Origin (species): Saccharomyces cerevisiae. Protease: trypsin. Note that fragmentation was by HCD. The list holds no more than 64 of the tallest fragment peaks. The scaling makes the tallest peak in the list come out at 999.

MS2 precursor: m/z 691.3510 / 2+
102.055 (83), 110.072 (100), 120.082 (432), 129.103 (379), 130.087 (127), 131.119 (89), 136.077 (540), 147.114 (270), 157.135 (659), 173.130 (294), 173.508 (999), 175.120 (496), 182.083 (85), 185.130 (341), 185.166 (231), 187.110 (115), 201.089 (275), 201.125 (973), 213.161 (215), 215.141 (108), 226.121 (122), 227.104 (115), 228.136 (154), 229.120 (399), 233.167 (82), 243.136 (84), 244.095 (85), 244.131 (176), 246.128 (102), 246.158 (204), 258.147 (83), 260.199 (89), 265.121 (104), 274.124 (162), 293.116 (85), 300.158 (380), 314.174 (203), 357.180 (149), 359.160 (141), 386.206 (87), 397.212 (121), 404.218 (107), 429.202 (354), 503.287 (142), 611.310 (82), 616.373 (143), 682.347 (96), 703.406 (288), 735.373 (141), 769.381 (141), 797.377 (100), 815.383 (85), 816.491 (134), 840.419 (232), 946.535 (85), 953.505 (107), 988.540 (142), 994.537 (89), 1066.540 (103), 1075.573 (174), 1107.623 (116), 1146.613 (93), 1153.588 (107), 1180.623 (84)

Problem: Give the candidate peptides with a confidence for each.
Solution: DIAEIASAVDKYS, almost certain

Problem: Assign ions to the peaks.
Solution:
  201.125 a2
  136.077 Imm-Y
  229.120 b2
  300.158 b3
  429.202 b4
  840.419 y8
  314.174 IAE internal
  769.381 y7
  397.212 y3
  1153.588 y11
  953.505 y9
  682.347 y6
  258.147 SAV internal
  102.055 Imm-E
  611.310 y5

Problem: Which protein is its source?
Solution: Homocysteine S-methyltransferase 1 (MHT1, Q12525), residues 312 to 324.

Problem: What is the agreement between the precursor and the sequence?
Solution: The theoretical m/z is 691.3459, which gives an error of +7.4 ppm.

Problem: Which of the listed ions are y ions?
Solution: y3, y5, y6, y7, y8, y9 and y11.